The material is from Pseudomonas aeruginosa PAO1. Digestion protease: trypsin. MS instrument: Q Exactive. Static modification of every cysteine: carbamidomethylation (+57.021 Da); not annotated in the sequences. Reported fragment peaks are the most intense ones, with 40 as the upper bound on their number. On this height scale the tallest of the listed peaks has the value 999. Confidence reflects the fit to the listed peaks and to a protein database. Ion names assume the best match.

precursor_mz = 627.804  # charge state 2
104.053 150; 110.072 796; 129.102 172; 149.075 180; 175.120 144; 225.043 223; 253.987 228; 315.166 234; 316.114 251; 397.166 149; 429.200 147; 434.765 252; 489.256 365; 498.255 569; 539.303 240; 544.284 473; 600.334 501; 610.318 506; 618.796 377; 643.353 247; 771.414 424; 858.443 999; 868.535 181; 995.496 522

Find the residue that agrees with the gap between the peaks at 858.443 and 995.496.
For a gap of 137.053, the match is histidine (H), with residue mass 137.059.

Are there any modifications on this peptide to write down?
No, none to report.

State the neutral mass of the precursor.
Multiplying (m/z − 1.00728) by 2 gives a neutral mass of 1253.593 Da.

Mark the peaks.
175.120: y1; 544.284: y5; 643.353: y6; 771.414: y7; 858.443: y8; 995.496: y9; 498.255: y9^2+; 397.166: b3; 618.796: p-18^2+; 315.166: int. SQV; 104.053: imm M; 110.072: imm H

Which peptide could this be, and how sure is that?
{"MQHSQVSPNAR": "99%"}

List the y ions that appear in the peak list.
y1, y5, y6, y7, y8 and y9.

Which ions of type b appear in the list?
b3.